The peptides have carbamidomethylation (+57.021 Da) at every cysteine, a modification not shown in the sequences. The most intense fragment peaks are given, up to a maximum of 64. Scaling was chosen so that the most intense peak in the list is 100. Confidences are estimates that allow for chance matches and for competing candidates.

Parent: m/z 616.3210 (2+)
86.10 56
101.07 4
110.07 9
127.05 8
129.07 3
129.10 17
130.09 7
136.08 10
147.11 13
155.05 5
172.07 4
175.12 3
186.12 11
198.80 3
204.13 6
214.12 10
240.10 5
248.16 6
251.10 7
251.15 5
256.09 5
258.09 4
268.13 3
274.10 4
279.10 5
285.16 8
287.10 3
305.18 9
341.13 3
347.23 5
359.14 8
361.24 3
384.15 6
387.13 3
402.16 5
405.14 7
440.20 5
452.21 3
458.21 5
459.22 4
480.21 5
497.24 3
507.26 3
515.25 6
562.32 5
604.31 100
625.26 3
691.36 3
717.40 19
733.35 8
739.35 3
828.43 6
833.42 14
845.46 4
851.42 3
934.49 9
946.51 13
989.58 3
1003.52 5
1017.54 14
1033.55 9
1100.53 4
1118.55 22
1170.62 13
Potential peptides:
#1 IN(+0.98)GTQIPCTVK 0.99
PTMs: deamidation on N2 | Error: -0.3 ppm | Bond coverage: 9 of 10 | Order not shown by the fragments: T9-V10
Assignments:
- 86.10: immonium L/I
- 101.07: immonium Q
- 129.10: y1-H2O
- 130.09: y1-NH3
- 147.11: y1
- 256.09: int(N(+0.98)GT-H2O)
- 258.09: int(PC)
- 268.13: b3-H2O
- 274.10: int(N(+0.98)GT)
- 341.13: int(PCT-H2O)
- 347.23: y3
- 359.14: int(PCT)
- 402.16: int(N(+0.98)GTQ)
- 458.21: int(PCTV)
- 497.24: b5-H2O
- 507.26: y4
- 515.25: b5
- 604.31: y5
- 717.40: y6
- 828.43: y7-NH3
- 845.46: y7
- 946.51: y8
- 1003.52: y9
- 1100.53: y10-H2O
- 1118.55: y10

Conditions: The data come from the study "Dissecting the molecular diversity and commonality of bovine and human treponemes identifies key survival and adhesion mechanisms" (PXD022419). Sample conditions: organism: Treponema phagedenis; material: cell pellet. The peptides result from digestion with trypsin. The instrument in this experiment was Q Exactive.